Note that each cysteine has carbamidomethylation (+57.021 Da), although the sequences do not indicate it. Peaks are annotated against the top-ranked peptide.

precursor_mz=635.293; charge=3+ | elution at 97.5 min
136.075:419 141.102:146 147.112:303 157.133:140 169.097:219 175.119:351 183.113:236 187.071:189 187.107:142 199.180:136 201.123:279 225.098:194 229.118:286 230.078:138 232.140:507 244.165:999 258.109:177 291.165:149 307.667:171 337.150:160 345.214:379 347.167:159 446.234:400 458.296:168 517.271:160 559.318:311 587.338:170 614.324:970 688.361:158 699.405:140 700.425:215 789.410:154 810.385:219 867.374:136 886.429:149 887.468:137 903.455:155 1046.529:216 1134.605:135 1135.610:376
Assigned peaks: y1 175.119, y2 232.140, y3 347.167, y4 446.234, y5 517.271, y6 614.324, y6++ 307.667, b2 187.071, b3 258.109
Suggested sequence: GEAIETDDTMGGIPAVN(+0.98)GR
Match confidence: fairly high
Molecular formula: C77H126N22O32S
Calculated mass: 1902.8629 Da
Cleavages seen: 8 of 18
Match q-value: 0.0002
Species: Mus musculus
Order not shown by the fragments: G1-E2, I4-I13

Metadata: The sample derives from Mus musculus. Conditions of this sample: material: whole brain lysate immunoprecipitate; treatment: anti-Gαo IP, GDP; dose: 100 µM nucleotide; extract: gel plug in-gel tryptic digest. Cleaved with trypsin. Mass spectrometer Q Exactive Plus, fragmentation HCD.